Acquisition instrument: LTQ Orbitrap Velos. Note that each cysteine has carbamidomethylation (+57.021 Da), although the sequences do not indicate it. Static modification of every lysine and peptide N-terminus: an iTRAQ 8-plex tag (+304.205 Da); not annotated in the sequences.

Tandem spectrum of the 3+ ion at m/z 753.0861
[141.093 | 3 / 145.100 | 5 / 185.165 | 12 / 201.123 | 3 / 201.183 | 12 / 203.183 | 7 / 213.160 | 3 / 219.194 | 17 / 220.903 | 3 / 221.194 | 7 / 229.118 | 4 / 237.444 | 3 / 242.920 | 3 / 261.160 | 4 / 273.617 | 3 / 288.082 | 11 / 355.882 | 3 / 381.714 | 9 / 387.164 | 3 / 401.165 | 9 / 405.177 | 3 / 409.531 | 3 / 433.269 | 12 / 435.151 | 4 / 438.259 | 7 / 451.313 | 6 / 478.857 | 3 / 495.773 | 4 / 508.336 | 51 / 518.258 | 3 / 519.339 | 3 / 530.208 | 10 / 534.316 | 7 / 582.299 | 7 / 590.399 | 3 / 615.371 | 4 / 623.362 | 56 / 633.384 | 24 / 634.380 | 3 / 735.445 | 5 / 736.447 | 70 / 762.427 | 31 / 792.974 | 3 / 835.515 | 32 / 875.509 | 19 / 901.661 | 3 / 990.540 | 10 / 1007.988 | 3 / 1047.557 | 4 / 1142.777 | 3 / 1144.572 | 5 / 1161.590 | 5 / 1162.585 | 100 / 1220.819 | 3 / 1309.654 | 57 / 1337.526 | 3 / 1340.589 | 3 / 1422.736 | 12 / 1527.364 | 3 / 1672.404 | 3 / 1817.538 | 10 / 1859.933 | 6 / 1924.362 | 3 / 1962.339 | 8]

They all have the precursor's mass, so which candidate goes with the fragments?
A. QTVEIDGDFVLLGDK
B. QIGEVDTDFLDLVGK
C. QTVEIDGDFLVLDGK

Answer: C

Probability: 99%
Fragment annotation: 185.165 = internal LV-CO | 201.123 = internal TV | 213.160 = internal LV | 229.118 = internal VE | 261.160 = internal FL | 288.082 = internal DGD | 401.165 = internal IDGD | 433.269 = b(1) | 435.151 = internal DGDF | 451.313 = y(1) | 508.336 = y(2) | 534.316 = b(2) | 615.371 = b(3)-H2O | 623.362 = y(3) | 633.384 = b(3) | 634.380 = b(3) isotope | 736.447 = y(4) | 762.427 = b(4) | 835.515 = y(5) | 875.509 = b(5) | 990.540 = b(6) | 1047.557 = b(7) | 1144.572 = b(8)-H2O | 1162.585 = b(8) | 1309.654 = b(9) | 1422.736 = b(10)